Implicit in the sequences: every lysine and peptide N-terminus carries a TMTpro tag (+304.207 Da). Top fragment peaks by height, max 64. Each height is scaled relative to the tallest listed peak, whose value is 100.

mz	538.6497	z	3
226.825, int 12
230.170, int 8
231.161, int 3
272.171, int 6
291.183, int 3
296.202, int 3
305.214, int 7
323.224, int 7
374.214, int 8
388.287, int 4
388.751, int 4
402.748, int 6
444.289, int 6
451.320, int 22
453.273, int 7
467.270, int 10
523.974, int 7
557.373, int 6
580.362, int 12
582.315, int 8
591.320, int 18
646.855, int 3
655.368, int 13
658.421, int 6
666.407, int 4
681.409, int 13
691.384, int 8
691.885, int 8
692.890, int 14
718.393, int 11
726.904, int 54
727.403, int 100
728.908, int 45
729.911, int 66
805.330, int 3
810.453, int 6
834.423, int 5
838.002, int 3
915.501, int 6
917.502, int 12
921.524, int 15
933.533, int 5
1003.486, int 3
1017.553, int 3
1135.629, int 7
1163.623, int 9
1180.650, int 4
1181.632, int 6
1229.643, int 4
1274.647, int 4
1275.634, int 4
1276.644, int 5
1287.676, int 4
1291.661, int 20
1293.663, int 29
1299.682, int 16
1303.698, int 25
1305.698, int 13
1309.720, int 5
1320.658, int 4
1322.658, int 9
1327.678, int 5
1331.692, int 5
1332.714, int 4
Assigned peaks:
451.320 → y1
681.409 → y3
580.362 → y2
467.270 → b5(2+)
1163.623 → b7
582.315 → b7(2+)
305.214 → cleaved tag
1135.629 → a7
658.421 → b3-NH3
557.373 → b2-NH3
810.453 → y4
402.748 → b4(2+)
933.533 → b5
231.161 → b1(2+)
1017.553 → b6-NH3
Rank 1: RLTEETEK (very high)
Elemental formula: C57[13C]14H122N14[15N]4O23 | Precursor mass error: -0.5 ppm | Explained intensity: 16% | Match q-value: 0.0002 | Protein: Uncharacterized protein (Bd2697, Q6MJS2) | Protein positions: 343-350 | Taxon: Bdellovibrio bacteriovorus | Residues whose order the peaks leave open: L2-E4

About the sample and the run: Organism: Bdellovibrio bacteriovorus HD100. Cleavage enzyme: trypsin. Measurements were performed with Orbitrap Fusion Lumos as the instrument.